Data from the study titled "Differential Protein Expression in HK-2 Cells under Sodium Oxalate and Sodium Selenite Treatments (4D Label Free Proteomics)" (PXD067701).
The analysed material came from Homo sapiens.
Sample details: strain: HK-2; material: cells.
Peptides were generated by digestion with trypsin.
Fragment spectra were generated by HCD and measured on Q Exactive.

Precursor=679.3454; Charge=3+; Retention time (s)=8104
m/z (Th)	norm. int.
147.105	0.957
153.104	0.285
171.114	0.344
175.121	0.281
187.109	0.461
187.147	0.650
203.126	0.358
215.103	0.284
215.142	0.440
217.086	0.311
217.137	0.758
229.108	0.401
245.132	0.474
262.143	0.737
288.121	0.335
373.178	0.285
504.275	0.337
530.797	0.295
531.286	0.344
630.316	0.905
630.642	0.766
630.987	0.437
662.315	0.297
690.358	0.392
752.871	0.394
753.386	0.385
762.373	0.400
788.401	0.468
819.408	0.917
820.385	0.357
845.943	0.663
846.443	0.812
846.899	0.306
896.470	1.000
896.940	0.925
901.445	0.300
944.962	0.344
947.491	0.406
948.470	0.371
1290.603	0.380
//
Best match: FPTDATLDDIKEWLEDK [99%]
Modified residues: none
Molecular formula: C92H138N20O32
Calculated mass: 2034.9786 Da
Mass error: +17.6 ppm
Intensity explained: 38%
Bonds covered: 11 of 16
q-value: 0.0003
From protein: Lupus La protein (SSB, P05455)
Order not shown by the fragments: T3-D4, T6-L7, L14-E15, D16-K17
Peak labels: 217.137 -> a(2); 245.132 -> b(2); 262.143 -> y(2); 288.121 -> int. TDA; 373.178 -> y(3)-H2O; 504.275 -> y(4); 530.797 -> y(8)^2; 630.316 -> y(16)^3; 690.358 -> y(5); 752.871 -> y(12)^2; 788.401 -> y(13)^2; 819.408 -> y(6); 944.962 -> y(16)^2; 947.491 -> y(7); 1290.603 -> y(10)